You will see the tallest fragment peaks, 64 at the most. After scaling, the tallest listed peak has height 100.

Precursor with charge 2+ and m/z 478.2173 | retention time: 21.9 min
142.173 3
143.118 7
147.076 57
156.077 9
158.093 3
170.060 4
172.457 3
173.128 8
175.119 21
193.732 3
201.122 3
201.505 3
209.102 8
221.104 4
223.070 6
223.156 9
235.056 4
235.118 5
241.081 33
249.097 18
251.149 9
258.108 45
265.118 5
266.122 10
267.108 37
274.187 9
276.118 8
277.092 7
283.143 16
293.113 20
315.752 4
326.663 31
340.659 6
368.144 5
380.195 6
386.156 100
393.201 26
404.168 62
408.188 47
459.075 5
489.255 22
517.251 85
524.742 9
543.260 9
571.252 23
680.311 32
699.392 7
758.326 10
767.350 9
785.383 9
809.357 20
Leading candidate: HEHIYEQ, 95%
Formula: C42H58N12O14; From protein: Chaperone DnaJ-domain superfamily protein (At5g22080, Q9C580); Location: 134-140; Protein's organism: Arabidopsis thaliana; Precursor neutral mass: 954.420 Da; Peptide ends: one end was not made by the enzyme; Order taken from the database: H1-E2
Fragment matches: {"147.076": "y1", "276.118": "y2", "267.108": "b2", "404.168": "b3", "517.251": "b4", "680.311": "b5", "340.659": "b5^2+", "809.357": "b6", "258.108": "y2-H2O", "249.097": "b2-H2O", "386.156": "b3-H2O", "489.255": "a4", "223.156": "int HI-CO", "251.149": "int HI", "265.118": "int YE-CO", "293.113": "int YE", "380.195": "int EHI"}

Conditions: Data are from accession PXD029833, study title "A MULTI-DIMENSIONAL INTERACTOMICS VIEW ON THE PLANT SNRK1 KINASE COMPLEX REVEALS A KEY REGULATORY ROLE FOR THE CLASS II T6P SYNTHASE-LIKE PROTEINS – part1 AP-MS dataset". Sample: Arabidopsis thaliana. Protein digestion was performed with trypsin.